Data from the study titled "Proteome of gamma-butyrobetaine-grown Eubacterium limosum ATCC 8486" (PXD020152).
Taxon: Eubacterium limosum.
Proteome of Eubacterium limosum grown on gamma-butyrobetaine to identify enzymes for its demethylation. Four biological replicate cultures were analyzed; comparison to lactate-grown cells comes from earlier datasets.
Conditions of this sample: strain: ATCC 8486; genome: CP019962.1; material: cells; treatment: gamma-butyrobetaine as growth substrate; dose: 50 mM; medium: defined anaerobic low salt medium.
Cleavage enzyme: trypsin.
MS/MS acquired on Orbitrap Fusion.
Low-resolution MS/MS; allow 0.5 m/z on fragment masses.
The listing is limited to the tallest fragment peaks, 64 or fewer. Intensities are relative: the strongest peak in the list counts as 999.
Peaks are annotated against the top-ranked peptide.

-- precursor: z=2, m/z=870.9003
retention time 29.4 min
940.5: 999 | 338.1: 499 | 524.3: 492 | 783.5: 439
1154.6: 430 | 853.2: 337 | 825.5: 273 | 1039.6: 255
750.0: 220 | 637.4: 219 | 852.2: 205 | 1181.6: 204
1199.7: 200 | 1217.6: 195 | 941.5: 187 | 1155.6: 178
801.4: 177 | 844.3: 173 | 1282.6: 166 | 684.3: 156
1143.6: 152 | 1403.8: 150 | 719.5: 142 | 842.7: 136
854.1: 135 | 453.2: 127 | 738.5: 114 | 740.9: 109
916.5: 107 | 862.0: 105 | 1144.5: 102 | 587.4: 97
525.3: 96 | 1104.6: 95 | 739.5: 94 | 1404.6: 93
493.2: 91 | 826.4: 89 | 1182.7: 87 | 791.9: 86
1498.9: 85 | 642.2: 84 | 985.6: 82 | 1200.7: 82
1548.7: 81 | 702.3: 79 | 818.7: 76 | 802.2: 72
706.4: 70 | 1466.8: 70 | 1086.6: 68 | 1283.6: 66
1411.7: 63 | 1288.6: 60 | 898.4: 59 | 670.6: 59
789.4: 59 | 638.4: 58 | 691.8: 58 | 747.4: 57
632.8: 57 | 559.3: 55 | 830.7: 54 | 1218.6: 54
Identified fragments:
ion	m/z
y2	338.1
y3	453.2
y4	524.3
y4 isotope	525.3
a5	559.3
b5	587.4
y11-H2O(2+)	632.8
y5	637.4
y5 isotope	638.4
b6-H2O	684.3
b6	702.3
y12(2+)	706.4
y6	738.5
y13-H2O(2+)	740.9
y13(2+)	750.0
b7-H2O	783.5
b7	801.4
b7 isotope	802.2
y7	825.5
y7 isotope	826.4
p-H2O(2+)	862.0
b8-H2O	898.4
b8	916.5
y8	940.5
y8 isotope	941.5
y9	1039.6
b10-H2O	1086.6
b10	1104.6
y10	1154.6
y10 isotope	1155.6
b11	1217.6
b11 isotope	1218.6
y11	1282.6
y11 isotope	1283.6
b12	1288.6
b13	1403.8
b13 isotope	1404.6
y12	1411.7
b14-H2O	1548.7
Interpretation: EISEQDVDSTIADYR (prob. 0.99)
Chemical formula: C72H113N19O31 | Calculated mass: 1739.7850 Da | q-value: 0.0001 | Protein's organism: Eubacterium limosum